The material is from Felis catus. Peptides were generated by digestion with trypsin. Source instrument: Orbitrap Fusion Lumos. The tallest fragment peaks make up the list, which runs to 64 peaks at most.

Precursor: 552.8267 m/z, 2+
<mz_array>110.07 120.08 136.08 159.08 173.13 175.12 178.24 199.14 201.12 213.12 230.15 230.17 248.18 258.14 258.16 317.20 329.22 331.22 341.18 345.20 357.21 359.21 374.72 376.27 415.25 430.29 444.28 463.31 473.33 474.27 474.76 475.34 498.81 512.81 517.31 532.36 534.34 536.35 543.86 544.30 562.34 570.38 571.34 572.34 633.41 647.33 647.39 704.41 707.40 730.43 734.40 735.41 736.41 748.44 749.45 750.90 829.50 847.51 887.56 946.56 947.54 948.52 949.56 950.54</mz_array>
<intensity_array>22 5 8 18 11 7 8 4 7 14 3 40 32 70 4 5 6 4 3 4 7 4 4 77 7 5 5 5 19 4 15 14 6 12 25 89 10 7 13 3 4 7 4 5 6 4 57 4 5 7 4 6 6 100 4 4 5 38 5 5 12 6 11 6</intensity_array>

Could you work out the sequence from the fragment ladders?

Precursor at m/z 552.8267 and 2+, hence neutral mass 1103.639 Da.

Series: y; read from: C-terminus; start: water plus a proton (19.018):
y1 376.27: +357.25 = K(+229.16)
y2 475.34: +99.07 = V
y3 532.36: +57.02 = G
y4 647.39: +115.03 = D
y5 748.44: +101.05 = T
y6 847.51: +99.07 = V
What is left from the last y ion to MH+: 257.14 = a gap that fits A + W, or R + T (order open)

b fragments, read from the N-terminus, starting with one proton (1.007):
b2 159.08: +158.07 = a gap that fits A + S, or G + T (order open)
b3 258.14: +99.06 = V
b4 357.21: +99.07 = V

Combined: <158.07>VVTDGVK(tmt). These steps give only the mass of each gap.

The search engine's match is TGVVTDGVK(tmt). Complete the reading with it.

TG accounts for the 158.07 gap (calc. 158.069).
Total: 1103.639 Da calculated, 1103.639 Da from the precursor.

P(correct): 99%
Assignments: 159.08 b2, 173.13 int VT-CO, 199.14 int VV, 201.12 int VT, 230.15 a3, 230.17 whole tag, 258.14 b3, 329.22 a4, 357.21 b4, 374.72 y5++, 376.27 y1, 415.25 y6-H2O++, 475.34 y2, 532.36 y3, 647.39 y4, 730.43 y5-H2O, 748.44 y5, 829.50 y6-H2O, 847.51 y6